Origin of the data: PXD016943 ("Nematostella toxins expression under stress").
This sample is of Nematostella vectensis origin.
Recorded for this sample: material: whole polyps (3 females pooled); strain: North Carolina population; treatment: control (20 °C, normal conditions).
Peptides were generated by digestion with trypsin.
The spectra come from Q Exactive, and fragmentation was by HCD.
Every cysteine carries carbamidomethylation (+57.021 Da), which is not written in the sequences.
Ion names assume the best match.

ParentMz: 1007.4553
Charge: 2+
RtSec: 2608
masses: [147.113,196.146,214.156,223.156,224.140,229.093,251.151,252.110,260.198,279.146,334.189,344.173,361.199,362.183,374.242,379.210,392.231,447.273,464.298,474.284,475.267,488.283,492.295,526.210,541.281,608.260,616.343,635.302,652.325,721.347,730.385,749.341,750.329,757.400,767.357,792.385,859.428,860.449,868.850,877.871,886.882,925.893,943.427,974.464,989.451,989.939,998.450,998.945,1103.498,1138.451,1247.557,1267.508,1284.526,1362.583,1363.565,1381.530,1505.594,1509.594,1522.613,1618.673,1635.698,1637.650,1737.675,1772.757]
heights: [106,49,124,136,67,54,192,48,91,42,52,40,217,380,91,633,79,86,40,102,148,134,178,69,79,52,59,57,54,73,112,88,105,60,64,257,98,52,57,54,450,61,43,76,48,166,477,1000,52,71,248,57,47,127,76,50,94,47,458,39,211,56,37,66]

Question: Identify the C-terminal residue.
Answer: The residue is lysine (K).

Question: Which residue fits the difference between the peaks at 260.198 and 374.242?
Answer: The residue mass of asparagine (N) is 114.043, which matches the gap of 114.044.

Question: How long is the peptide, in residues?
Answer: Residues: 17.

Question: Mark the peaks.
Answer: 147.113 = y(1), 214.156 = a(2), 223.156 = internal IH-CO, 224.140 = b(2)-H2O, 229.093 = internal NN, 251.151 = internal IH, 260.198 = y(2), 361.199 = b(3)-H2O, 362.183 = b(3)-NH3, 374.242 = y(3), 379.210 = b(3), 464.298 = a(4), 474.284 = b(4)-H2O, 475.267 = b(4)-NH3, 488.283 = y(4), 492.295 = b(4), 526.210 = internal HICD, 616.343 = y(5), 635.302 = b(5)-NH3, 652.325 = b(5), 730.385 = y(6), 749.341 = b(6)-H2O, 750.329 = b(6)-NH3, 767.357 = b(6), 859.428 = y(7), 868.850 = b(15)-H2O²⁺, 886.882 = y(15)²⁺, 925.893 = b(16)-NH3²⁺, 943.427 = y(16)²⁺, 974.464 = y(8), 998.450 = p-H2O²⁺, 998.945 = p-NH3²⁺, 1103.498 = y(9), 1138.451 = b(10)-NH3, 1247.557 = y(11), 1267.508 = b(11)-NH3, 1284.526 = b(11), 1362.583 = y(12), 1381.530 = b(12)-NH3, 1505.594 = y(13)-NH3, 1509.594 = b(13)-NH3, 1522.613 = y(13), 1618.673 = y(14)-NH3, 1635.698 = y(14), 1737.675 = b(15)-NH3, 1772.757 = y(15)

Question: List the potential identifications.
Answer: QIHICDGSEDENQNNIK
Estimated probability: 0.99
Alternatives: -

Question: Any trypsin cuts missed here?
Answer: It has none.

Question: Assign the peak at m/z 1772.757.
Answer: You are looking at y(15) at m/z 1772.757, which corresponds to the last 15 residues (HICDGSEDENQNNIK), charge 1+.